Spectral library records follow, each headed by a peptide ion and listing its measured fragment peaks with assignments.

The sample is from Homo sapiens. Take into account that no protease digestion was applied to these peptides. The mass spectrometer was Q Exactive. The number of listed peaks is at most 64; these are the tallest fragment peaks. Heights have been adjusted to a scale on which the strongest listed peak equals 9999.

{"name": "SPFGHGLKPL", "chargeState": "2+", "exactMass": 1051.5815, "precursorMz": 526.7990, "ions": [[1053.654, 9999], [229.155, 2446, "y2"], [166.053, 1177], [381.228, 1131], [239.147, 1036], [940.573, 1020], [824.445, 969, "b8"], [696.349, 771, "b7"], [938.500, 739], [255.081, 720], [1035.626, 717], [168.048, 685], [253.085, 656], [579.338, 635], [868.511, 600, "y8"], [129.102, 561], [192.122, 539], [965.560, 490, "y9"], [157.097, 438, "a2"], [189.087, 410], [121.084, 380], [841.453, 358], [185.092, 356, "b2"], [758.472, 352], [897.566, 314], [517.805, 296], [972.407, 289], [597.224, 273], [451.185, 266], [461.246, 263, "b9++"], [583.266, 262, "b6"], [721.431, 248, "y7"], [757.217, 230], [437.219, 229], [365.194, 212, "int(GHGL)"], [640.360, 209], [132.102, 206, "y1"], [875.502, 199], [786.459, 198], [711.258, 194], [169.098, 191], [171.077, 185], [183.150, 185], [436.266, 185, "int(HGLK)"], [508.233, 184, "b5-H2O"], [770.427, 180], [497.809, 169], [806.442, 168, "b8-H2O"], [512.264, 164], [580.221, 164], [668.354, 164, "a7"], [220.117, 163], [755.223, 163], [678.338, 163, "b7-H2O"], [709.264, 160], [664.412, 157, "y6"], [755.438, 154], [606.294, 153], [493.289, 152], [235.075, 145], [458.258, 143], [157.108, 141], [850.499, 138], [579.238, 133]]}
P(correct): 0.99

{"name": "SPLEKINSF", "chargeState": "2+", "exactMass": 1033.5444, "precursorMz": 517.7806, "ions": [[947.523, 9999, "y8"], [850.464, 8212, "y7"], [737.383, 5629, "y6"], [157.097, 5073, "a2"], [185.092, 3459, "b2"], [166.086, 2602, "y1"], [608.340, 2578, "y5"], [782.440, 2256, "b7"], [120.078, 2215], [253.118, 2055, "y2"], [833.442, 1987, "y7-NH3"], [668.395, 1556, "b6"], [183.149, 1487, "int(PL-CO)"], [720.358, 1462, "y6-NH3"], [696.402, 1396], [484.311, 1350, "int(LEKI)"], [465.752, 1260, "y8-NH3++"], [371.228, 1257, "int(LEK)"], [129.102, 1200], [427.219, 1083, "b4"], [685.390, 1037], [719.367, 963, "y6-H2O"], [298.176, 913, "b3"], [598.357, 906], [173.128, 829], [1016.533, 799], [211.144, 787, "int(PL)"], [465.258, 771, "y8-H2O++"], [869.471, 755, "b8"], [650.387, 723, "b6-H2O"], [555.315, 701, "b5"], [921.521, 660], [765.414, 635, "b7-NH3"], [383.212, 563, "b7-NH3++"], [202.082, 546, "int(NS)"], [832.458, 542, "y7-H2O"], [280.166, 527, "b3-H2O"], [901.501, 489], [912.479, 488], [572.304, 483], [779.479, 449], [885.506, 448], [754.453, 442], [240.134, 440, "int(EK-H2O)"], [591.312, 412, "y5-NH3"], [382.718, 410, "b7-H2O++"], [340.187, 407, "int(PLE)"], [971.530, 400], [581.367, 389, "int(PLEKI)"], [969.525, 389], [466.246, 368], [695.407, 367, "int(PLEKIN)"], [132.102, 358], [399.223, 350, "a4"], [747.409, 343], [235.107, 330, "y2-H2O"], [737.417, 328], [480.241, 318, "y4"], [815.431, 318], [258.145, 305, "int(EK)"], [824.461, 299], [702.341, 297], [367.161, 295, "y3"], [226.118, 292]]}
P(correct): 0.99

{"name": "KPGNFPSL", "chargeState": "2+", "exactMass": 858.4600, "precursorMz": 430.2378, "ions": [[544.287, 9999, "b5"], [728.372, 5029, "b7"], [132.102, 2179, "y1"], [710.363, 2092, "b7-H2O"], [527.261, 1930, "b5-NH3"], [416.192, 1573, "int(PGNF)"], [316.186, 1498, "y3"], [516.292, 1371, "a5"], [711.354, 1344], [360.029, 1194], [841.457, 1169], [683.354, 1021], [700.379, 857, "a7"], [380.192, 835, "b4-NH3"], [388.198, 820], [397.219, 681, "b4"], [499.266, 656], [219.134, 655, "y2"], [641.337, 640, "b6"], [713.357, 635, "y7-H2O"], [129.102, 600], [298.176, 551, "y3-H2O"], [666.325, 547], [185.092, 528, "int(PS)"], [269.124, 461, "int(PGN)"], [399.165, 459], [795.447, 412], [526.276, 405, "b5-H2O"], [120.077, 389], [359.027, 382], [226.155, 374, "b2"], [824.429, 353], [741.330, 352], [600.276, 344, "int(PGNFPS)"], [693.333, 320], [586.296, 318], [859.490, 303], [778.426, 273], [463.254, 256, "y4"], [208.953, 220], [201.123, 204, "y2-H2O"], [361.026, 199], [513.246, 194, "int(PGNFP)"], [157.097, 192, "int(PS-CO)"], [373.223, 184], [335.172, 183], [583.256, 170], [364.689, 164, "b7++"], [511.316, 162], [482.241, 135], [313.187, 128], [509.250, 128], [167.055, 123], [319.667, 119], [210.950, 116], [448.216, 116], [250.137, 116], [312.661, 111, "b6-NH3++"], [682.368, 107], [613.332, 107], [352.199, 106], [283.177, 104, "b3"], [344.974, 101], [173.129, 101]]}
P(correct): 0.99

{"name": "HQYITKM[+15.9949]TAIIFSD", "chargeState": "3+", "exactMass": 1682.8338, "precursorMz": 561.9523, "ions": [[781.421, 9999], [1042.550, 8114], [221.077, 6152, "y2"], [892.503, 5717], [1203.620, 5356, "b10"], [120.077, 4870], [1175.624, 3894, "a10"], [878.476, 3383], [1185.605, 2890, "b10-H2O"], [1090.543, 2634, "b9"], [266.125, 2551, "b2"], [134.045, 2512, "y1"], [542.271, 1981, "b4"], [1072.527, 1952, "b9-H2O"], [875.479, 1787], [1288.703, 1595, "a11"], [991.566, 1579], [1040.555, 1483], [342.238, 1401], [1316.707, 1376, "b11"], [235.108, 1307], [921.379, 1295], [1139.620, 1254, "b10-CH4SO"], [229.154, 1240], [874.478, 1148], [211.144, 1116], [643.321, 1083, "b5"], [959.525, 1066], [771.412, 1055, "b6"], [894.508, 964], [674.313, 962], [350.134, 897, "y3-H2O"], [429.188, 897, "b3"], [183.149, 862], [203.066, 843, "y2-H2O"], [231.170, 834], [644.333, 793], [368.144, 788, "y3"], [132.102, 787], [496.773, 784], [249.097, 767, "b2-NH3"], [625.312, 763, "b5-H2O"], [1157.609, 762], [207.112, 757], [1067.708, 741], [662.353, 718], [834.447, 714], [762.387, 702], [753.421, 699], [793.445, 659], [496.284, 638], [652.379, 629], [129.102, 607], [397.221, 605], [490.268, 605, "int(ITKM[+15.9949])"], [213.124, 580], [430.734, 517], [547.818, 509], [737.396, 501], [775.429, 499], [481.755, 497], [551.328, 482], [646.335, 480], [465.237, 467]]}
P(correct): 0.99